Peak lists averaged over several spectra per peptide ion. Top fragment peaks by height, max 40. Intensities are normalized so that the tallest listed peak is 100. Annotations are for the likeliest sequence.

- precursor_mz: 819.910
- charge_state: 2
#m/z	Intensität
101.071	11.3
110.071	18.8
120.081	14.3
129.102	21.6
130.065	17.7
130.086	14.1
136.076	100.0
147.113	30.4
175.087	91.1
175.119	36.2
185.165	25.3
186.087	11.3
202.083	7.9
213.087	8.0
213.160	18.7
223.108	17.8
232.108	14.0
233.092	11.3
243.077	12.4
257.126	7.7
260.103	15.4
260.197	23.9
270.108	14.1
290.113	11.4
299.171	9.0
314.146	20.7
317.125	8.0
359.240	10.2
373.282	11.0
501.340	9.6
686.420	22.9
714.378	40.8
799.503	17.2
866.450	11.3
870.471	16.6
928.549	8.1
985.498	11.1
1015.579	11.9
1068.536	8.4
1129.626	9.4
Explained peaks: y1+ (147.11), y2+ (260.20), y3+ (373.28), y4+ (501.34), y6+ (686.42), y7+ (799.50), y8+ (928.55), y9+ (1015.58), y10+ (1129.63), y1-H2O+ (129.10), y1-NH3+ (130.09), internal LGQ (299.17), internal GQQ (314.15), Imm-Q (101.07), Imm-Y (136.08)
Likeliest peptide: Y(ox)SGWNSELGQQILK
Match confidence: 0.99
Monoisotopic mass: 1637.8049 Da | Bonds covered: 9 of 13 | From protein: Xylose isomerase (xylA, P00944) | Protein positions: 387-400 | Species: Escherichia coli | Order taken from the database: Y1-W4, G9-Q10

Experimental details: The specimen is from Escherichia coli. Fragmentation: HCD.